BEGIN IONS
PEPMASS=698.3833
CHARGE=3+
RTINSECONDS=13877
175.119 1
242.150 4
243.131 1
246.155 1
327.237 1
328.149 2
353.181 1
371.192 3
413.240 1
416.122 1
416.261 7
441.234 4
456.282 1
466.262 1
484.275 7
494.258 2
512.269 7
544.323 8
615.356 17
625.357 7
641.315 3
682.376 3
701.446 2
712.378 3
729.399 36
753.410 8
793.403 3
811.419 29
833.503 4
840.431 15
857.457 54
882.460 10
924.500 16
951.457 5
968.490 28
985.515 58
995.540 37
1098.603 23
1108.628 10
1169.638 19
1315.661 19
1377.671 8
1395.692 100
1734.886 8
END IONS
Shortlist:
1. IGALEPTELAIQQNAQGLAR: 95%
Modified residues: none | Elemental formula: C90H153N27O30 | Protein match: Fructose-bisphosphate aldolase (LOC112292683, A9SQI1) | Position in protein: 149-168 | Neutral mass: 2092.128 Da | Order taken from the database: I1-A3, L4-E5, P6-T7
Assignments:
175.119: y1
242.150: b3
243.131: int(LE)
246.155: y2
328.149: int(EPT)
371.192: int(GALE)
416.261: y4
441.234: int(LEPT)
456.282: a5
466.262: b5-H2O
484.275: b5
512.269: int(PTELA)
544.323: y5
615.356: y6
625.357: int(PTELAI)
682.376: b7
712.378: y7-NH3
729.399: y7
793.403: b8-H2O
811.419: b8
840.431: y8-NH3
857.457: y8
924.500: b9
968.490: y9-NH3
985.515: y9
995.540: b10
1098.603: y10
1108.628: b11
1169.638: y11
1734.886: b17

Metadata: Sample: Physcomitrium patens. Protein cleavage by trypsin. Which instrument? LTQ Orbitrap Velos.